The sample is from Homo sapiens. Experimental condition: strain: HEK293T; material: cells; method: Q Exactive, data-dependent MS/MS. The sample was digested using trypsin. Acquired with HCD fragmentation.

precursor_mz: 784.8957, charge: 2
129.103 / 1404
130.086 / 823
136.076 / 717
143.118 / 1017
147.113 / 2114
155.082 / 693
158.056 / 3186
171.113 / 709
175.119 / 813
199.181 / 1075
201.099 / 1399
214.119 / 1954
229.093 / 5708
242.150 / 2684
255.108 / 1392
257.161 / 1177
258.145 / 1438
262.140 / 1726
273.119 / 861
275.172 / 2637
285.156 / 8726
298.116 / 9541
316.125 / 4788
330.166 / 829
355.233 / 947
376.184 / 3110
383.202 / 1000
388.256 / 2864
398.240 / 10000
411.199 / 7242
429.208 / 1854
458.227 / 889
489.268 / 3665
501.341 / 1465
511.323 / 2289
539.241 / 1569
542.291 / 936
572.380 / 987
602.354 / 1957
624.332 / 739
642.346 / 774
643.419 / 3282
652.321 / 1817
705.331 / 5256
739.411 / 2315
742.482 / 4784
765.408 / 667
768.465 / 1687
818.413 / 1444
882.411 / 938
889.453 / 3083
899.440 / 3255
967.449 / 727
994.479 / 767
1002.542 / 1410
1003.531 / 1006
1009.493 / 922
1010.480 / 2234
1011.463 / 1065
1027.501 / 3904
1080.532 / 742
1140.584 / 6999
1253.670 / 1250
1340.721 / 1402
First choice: (carb)-GGASIIQC(cam)HILNDK (prob. 99%)
Molecular formula: C65H109N21O22S | Precursor error: -0.5 ppm | Cleavages seen: 12 of 13 | Source protein: WD repeat-containing protein 48 (WDR48, Q8TAF3) | Protein positions: 359-372 | Species: Homo sapiens | Observed mass: 1567.777 Da | Order not fixed by the main ion series: G1-G2
Fragment ions:
* 129.103 = y1-H2O
* 130.086 = y1-NH3
* 147.113 = y1
* 158.056 = b2
* 201.099 = a3
* 229.093 = b3
* 242.150 = int IQ
* 262.140 = y2
* 298.116 = b4-H2O
* 316.125 = b4
* 355.233 = int IIQ
* 376.184 = y3
* 411.199 = b5-H2O
* 429.208 = b5
* 489.268 = y4
* 539.241 = int IQC(cam)H
* 542.291 = b6
* 602.354 = y5
* 739.411 = y6
* 882.411 = y7-NH3
* 899.440 = y7
* 967.449 = b9
* 1009.493 = y8-H2O
* 1010.480 = y8-NH3
* 1027.501 = y8
* 1080.532 = b10
* 1140.584 = y9
* 1253.670 = y10